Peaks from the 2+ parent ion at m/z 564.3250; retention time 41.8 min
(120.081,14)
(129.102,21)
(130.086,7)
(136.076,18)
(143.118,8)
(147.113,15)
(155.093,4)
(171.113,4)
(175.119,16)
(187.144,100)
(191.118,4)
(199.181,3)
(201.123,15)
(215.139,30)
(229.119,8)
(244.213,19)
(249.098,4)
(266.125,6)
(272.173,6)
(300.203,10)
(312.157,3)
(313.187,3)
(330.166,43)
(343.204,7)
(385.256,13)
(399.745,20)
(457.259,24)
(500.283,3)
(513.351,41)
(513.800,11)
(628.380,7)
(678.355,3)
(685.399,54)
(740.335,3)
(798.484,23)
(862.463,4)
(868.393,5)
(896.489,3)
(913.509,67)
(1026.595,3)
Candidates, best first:
  TLDIGDKPIR [very strong]
Modifications: none | Chemical formula: C49H86N14O16 | Calculated monoisotopic mass: 1126.6346 Da | Precursor error: +0.7 ppm | Share of listed intensity explained: 77% | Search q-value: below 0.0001 | Protein match: Coatomer subunit beta' (EHI_004590, A0A8U0WQ02) | Residues: 51-60 | Organism: Entamoeba histolytica | Precursor neutral mass: 1126.635 Da
Labelled peaks:
143.118  int. IG-28
171.113  int. IG
175.119  y1
187.144  a2
201.123  int. LD-28
215.139  b2
229.119  int. LD
312.157  b3-18
330.166  b3
343.204  y6^2+
385.256  y3
399.745  y7^2+
457.259  y8^2+
513.351  y4
513.800  y9^2+
628.380  y5
685.399  y6
798.484  y7
896.489  y8-17
913.509  y8
1026.595  y9

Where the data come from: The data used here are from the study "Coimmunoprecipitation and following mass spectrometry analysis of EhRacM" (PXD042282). The sample comes from Entamoeba histolytica HM-1:IMSS. Conditions of this sample: strain: HM-1:IMSS; material: trophozoites; genotype: HA-EhRacM overexpression; treatment: DSP crosslinking; medium: BIS medium; extract: anti-HA co-immunoprecipitation eluate. The protease here was trypsin. Spectra were acquired on Orbitrap Fusion Lumos.